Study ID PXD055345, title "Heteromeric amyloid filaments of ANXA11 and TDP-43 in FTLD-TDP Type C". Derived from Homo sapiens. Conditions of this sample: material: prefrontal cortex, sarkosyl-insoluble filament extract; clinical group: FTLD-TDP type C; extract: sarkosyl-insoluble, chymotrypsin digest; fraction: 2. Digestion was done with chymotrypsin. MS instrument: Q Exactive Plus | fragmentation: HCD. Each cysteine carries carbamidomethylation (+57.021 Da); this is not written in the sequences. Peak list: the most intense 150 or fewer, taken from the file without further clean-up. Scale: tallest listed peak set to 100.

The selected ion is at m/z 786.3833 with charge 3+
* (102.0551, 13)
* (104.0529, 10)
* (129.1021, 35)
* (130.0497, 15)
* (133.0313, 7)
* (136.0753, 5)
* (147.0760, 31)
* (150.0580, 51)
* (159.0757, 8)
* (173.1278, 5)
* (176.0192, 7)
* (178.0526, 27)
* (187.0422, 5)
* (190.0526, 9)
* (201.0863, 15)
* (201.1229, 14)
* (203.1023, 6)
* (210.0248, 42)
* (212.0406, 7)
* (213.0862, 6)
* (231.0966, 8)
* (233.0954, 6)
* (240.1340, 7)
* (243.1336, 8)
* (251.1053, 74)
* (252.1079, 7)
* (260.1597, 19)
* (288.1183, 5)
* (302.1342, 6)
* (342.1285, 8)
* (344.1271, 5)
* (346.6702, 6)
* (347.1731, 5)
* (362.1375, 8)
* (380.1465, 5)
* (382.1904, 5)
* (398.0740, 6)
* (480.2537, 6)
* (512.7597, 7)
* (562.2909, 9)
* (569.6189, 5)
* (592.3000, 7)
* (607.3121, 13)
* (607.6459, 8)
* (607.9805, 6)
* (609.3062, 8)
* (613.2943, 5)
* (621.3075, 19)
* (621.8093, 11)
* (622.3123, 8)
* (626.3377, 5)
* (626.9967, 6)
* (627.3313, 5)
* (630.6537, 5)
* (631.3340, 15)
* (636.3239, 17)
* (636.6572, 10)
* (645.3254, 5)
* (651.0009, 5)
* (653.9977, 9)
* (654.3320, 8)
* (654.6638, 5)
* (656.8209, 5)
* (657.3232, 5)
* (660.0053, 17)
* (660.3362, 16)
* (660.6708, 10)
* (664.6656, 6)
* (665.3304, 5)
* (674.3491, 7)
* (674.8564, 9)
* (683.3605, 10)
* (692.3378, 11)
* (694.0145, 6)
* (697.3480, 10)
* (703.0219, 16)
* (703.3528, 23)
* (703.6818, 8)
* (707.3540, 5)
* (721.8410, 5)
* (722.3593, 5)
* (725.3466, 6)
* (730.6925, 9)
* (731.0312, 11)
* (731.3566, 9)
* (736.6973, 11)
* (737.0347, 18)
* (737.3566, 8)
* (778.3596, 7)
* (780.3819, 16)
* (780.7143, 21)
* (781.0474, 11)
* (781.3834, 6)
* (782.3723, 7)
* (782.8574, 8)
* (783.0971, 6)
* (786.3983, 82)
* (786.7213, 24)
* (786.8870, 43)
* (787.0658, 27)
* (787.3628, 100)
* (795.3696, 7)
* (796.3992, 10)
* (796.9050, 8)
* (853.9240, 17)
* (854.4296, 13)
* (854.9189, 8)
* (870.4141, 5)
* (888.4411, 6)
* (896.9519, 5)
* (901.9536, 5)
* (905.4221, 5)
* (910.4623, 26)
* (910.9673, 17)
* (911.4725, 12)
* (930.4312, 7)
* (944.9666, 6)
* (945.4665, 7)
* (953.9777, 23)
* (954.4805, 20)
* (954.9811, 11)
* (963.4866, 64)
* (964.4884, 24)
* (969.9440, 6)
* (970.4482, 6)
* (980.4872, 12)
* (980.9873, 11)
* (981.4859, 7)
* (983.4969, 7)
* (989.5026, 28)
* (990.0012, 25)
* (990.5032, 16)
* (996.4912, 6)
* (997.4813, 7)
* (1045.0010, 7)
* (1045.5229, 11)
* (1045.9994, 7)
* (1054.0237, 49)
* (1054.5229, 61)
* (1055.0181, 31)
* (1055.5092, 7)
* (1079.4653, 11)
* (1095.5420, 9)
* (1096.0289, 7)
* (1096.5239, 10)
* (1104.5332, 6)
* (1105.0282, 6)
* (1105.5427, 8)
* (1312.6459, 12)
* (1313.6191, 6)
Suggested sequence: DLRSHGETKVKNPEDLSAETM
Est. probability: 0.99
Chemical formula: C97H161N29O37S; Error: -2.0 ppm; Bonds covered: 14 of 20; From protein: Protein phosphatase methylesterase 1 (PPME1, Q9Y570); Location: 111-131; Measured neutral mass: 2356.128 Da; Termini: one end was not made by the enzyme
Matched peaks:
102.0551	immonium E
104.0529	immonium M
150.0580	y1
201.1229	a2
233.0954	y2-H2O
251.1053	y2
252.1079	y2 isotope
288.1183	internal GET
302.1342	internal AET
342.1285	internal PED
362.1375	y3-H2O
380.1465	y3
512.7597	b9^2+
562.2909	b10^2+
609.3062	b5
626.3377	b11^2+
674.3491	b12-H2O^2+
674.8564	b12-NH3^2+
683.3605	b12^2+
722.3593	y13-H2O^2+
731.3566	y13^2+
780.3819	prec-H2O^3+
780.7143	prec-H2O^3+ isotope
781.0474	prec-H2O^3+ 2nd isotope
781.3834	prec-H2O^3+ 3rd isotope
795.3696	b7
796.3992	b14^2+
796.9050	b14^2+ isotope
853.9240	b15^2+
854.4296	b15^2+ isotope
901.9536	b16-NH3^2+
910.4623	b16^2+
910.9673	b16^2+ isotope
911.4725	b16^2+ 2nd isotope
944.9666	b17-H2O^2+
945.4665	b17-H2O^2+ isotope
953.9777	b17^2+
954.4805	b17^2+ isotope
954.9811	b17^2+ 2nd isotope
980.4872	b18-H2O^2+
980.9873	b18-H2O^2+ isotope
981.4859	b18-H2O^2+ 2nd isotope
989.5026	b18^2+
990.0012	b18^2+ isotope
990.5032	b18^2+ 2nd isotope
1045.0010	b19-H2O^2+
1045.5229	b19-NH3^2+
1054.0237	b19^2+
1054.5229	b19^2+ isotope
1055.0181	b19^2+ 2nd isotope
1095.5420	b20-H2O^2+
1096.0289	b20-NH3^2+
1096.5239	b20-NH3^2+ isotope
1104.5332	b20^2+
1105.0282	b20^2+ isotope